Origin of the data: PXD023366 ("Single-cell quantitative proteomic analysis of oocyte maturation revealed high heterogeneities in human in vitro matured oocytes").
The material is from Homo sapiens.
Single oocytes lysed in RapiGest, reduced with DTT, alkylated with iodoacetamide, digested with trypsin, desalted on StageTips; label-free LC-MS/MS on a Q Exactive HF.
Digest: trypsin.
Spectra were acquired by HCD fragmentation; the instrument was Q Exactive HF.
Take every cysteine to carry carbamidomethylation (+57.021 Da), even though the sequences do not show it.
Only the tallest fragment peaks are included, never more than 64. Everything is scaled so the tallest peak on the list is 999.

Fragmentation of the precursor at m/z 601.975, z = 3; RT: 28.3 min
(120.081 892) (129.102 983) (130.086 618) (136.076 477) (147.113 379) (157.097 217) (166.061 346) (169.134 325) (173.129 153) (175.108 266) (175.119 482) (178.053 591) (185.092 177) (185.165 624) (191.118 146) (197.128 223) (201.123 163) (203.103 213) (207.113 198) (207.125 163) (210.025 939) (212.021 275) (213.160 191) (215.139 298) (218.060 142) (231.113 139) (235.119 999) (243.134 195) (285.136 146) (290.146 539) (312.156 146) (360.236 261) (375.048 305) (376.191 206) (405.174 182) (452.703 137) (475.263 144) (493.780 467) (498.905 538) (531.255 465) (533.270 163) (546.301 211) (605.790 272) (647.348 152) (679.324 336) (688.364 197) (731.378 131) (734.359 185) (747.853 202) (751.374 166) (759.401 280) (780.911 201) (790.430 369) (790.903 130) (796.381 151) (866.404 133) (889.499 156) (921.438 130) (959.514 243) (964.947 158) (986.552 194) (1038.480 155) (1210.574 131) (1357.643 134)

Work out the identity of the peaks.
[(175.119, "y1+ +R"), (290.146, "y2+ +D"), (405.174, "y3+ +D"), (533.270, "y4+ +K"), (751.374, "y6+ +AF"), (376.191, "y6++"), (866.404, "y7+ +D"), (1038.480, "y9+ +TA"), (1210.574, "y11+ +TA"), (605.790, "y11++"), (1357.643, "y12+ +F"), (679.324, "y12++"), (747.853, "y13++ +H"), (498.905, "y13+++"), (796.381, "y14++ +P"), (531.255, "y14+++"), (213.160, "b2+ +VI"), (185.165, "a2+"), (120.081, "immonium F")]

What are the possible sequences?
VIPHFTATADAFKDDR
Confidence in the match: 0.99
Next best: none found